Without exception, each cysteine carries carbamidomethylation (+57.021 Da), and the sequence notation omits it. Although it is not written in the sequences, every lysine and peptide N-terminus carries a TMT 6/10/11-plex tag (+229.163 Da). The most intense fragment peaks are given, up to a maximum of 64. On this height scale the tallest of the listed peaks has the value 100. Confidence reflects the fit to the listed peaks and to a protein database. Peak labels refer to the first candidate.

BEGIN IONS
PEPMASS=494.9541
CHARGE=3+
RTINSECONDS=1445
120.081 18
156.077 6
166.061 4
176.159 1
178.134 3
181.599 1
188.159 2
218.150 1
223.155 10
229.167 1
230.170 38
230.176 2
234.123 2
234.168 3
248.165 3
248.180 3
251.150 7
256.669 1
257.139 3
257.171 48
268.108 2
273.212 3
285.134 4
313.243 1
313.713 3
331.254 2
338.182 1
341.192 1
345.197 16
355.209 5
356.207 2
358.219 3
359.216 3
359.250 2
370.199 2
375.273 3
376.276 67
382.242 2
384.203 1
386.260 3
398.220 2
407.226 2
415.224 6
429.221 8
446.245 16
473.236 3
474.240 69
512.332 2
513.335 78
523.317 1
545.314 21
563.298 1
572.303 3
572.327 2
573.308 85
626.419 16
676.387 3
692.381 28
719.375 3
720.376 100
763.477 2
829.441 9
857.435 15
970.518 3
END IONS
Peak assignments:
| m/z | ion |
|---|---|
| 120.08 | F immonium |
| 223.16 | internal-HI-CO |
| 230.17 | whole tag |
| 251.15 | internal-HI |
| 257.14 | internal-FH-CO |
| 257.17 | y2^2 |
| 285.13 | internal-FH |
| 313.71 | y3^2 |
| 345.20 | b1 |
| 359.25 | y1-NH3 |
| 376.28 | y1 |
| 382.24 | y4^2 |
| 384.20 | internal-VFH |
| 398.22 | internal-FHI |
| 429.22 | b5^2 |
| 446.25 | a2 |
| 474.24 | b2 |
| 513.34 | y2 |
| 545.31 | a3 |
| 573.31 | b3 |
| 626.42 | y3 |
| 692.38 | a4 |
| 720.38 | b4 |
| 763.48 | y4 |
| 829.44 | a5 |
| 857.44 | b5 |
| 970.52 | b6 |
Proposed sequence: DEVFHIHK, confident
Mods: only the fixed ones
Elemental formula: C63[13C]8H109N15[15N]2O17
Calculated mass: 1481.8396 Da
Precursor mass error: +0.6 ppm
Bonds covered: 7 of 7
Protein: Nck-associated protein 1 (Nckap1, P55161)
Location: 298-305
Taxon: Rattus norvegicus
Observed mass: 1481.840 Da
Stretches of unproven order: none

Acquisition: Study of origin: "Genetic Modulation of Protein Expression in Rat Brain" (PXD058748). The sample was prepared from Rattus norvegicus. Conditions of this sample: material: whole brain. Digestion protease: trypsin. Fragment spectra were generated by HCD and measured on Orbitrap Fusion.